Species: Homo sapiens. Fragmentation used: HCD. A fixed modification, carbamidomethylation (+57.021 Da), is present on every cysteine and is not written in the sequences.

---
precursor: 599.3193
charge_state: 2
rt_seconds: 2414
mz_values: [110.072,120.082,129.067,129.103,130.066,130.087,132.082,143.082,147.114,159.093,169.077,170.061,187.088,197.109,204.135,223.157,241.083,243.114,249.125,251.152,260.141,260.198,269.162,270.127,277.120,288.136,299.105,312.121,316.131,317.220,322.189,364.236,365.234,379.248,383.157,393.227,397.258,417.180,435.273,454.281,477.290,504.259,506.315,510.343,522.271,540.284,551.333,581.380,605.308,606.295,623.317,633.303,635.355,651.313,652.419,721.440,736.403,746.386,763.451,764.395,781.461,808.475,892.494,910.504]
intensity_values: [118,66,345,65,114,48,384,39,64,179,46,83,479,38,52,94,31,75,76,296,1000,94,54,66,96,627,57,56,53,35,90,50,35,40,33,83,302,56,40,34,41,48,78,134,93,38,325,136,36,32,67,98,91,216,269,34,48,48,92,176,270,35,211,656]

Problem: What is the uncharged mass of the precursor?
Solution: First m/z − 1.00728, then × 2: 1196.624 Da.

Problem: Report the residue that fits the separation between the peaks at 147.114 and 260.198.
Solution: Observed 113.084, residue mass 113.084, matched to leucine or isoleucine (L/I).

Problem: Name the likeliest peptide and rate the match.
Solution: TWEEAALHLK (0.99)

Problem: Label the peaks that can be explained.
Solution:
110.072 → Imm-H
129.103 → y1-H2O
130.087 → y1-NH3
143.082 → internal-AA
147.114 → y1
159.093 → Imm-W
223.157 → internal-LH-CO
251.152 → internal-LH
260.141 → a2
260.198 → y2
270.127 → b2-H2O
288.136 → b2
316.131 → internal-WE
322.189 → internal-ALH
364.236 → internal-LHL
379.248 → y3-H2O
393.227 → internal-AALH
397.258 → y3
417.180 → b3
435.273 → internal-ALHL
510.343 → y4
540.284 → y9-NH3++
581.380 → y5
652.419 → y6
763.451 → y7-H2O
781.461 → y7
892.494 → y8-H2O
910.504 → y8

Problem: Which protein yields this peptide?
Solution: Nucleotide triphosphate diphosphatase NUDT15 (NUDT15, Q9NV35), residues 64 to 73.